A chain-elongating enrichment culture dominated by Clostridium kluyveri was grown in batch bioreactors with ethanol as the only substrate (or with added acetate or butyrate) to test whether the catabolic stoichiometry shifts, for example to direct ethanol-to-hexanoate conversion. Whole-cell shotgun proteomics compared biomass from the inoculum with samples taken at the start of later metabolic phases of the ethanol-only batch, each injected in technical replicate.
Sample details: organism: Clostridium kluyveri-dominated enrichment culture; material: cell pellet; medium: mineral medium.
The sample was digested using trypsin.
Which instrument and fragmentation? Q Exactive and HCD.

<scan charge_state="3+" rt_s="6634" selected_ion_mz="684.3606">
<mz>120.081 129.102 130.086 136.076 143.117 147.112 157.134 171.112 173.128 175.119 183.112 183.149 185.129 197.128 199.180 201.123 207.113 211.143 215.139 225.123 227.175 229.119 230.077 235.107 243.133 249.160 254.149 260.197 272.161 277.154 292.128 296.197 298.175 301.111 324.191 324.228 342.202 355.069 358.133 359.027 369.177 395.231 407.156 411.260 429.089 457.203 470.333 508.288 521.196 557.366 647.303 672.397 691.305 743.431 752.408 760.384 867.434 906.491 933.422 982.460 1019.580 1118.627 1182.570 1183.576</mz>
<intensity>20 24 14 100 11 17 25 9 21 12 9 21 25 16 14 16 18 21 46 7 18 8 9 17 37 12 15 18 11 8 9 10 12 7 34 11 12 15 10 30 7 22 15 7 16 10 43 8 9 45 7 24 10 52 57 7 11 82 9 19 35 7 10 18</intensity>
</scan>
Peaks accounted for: 147.112 = y(1); 260.197 = y(2); 470.333 = y(4); 557.366 = y(5); 672.397 = y(6); 743.431 = y(7); 906.491 = y(8); 1019.580 = y(9); 243.133 = b(2); 342.202 = b(3); 933.422 = b(9); 129.102 = y(1)-18; 130.086 = y(1)-17; 225.123 = b(2)-18; 324.191 = b(3)-18; 395.231 = b(4)-18; 215.139 = a(2); 143.117 = int VA-28; 171.112 = int VA; 183.149 = int PL-28; 199.180 = int LL-28; 207.113 = int AY-28; 211.143 = int PL; 227.175 = int LL; 230.077 = int DN; 235.107 = int AY; 249.160 = int LY-28; 277.154 = int LY; 292.128 = int AYG; 298.175 = int SPL; 324.228 = int PLL; 358.133 = int GADN; 407.156 = int YGAD; 411.260 = int SPLL; 136.076 = imm(Y)
Suggested sequence: ELVAYGADNVLYADSPLLK
Estimated confidence: 0.99
Elemental formula: C94H147N21O30
Share of listed intensity explained: 66%
Backbone bonds with an ion: 11 of 18
Order not fixed by the main ion series: E1-L2, A4-N9, P16-L17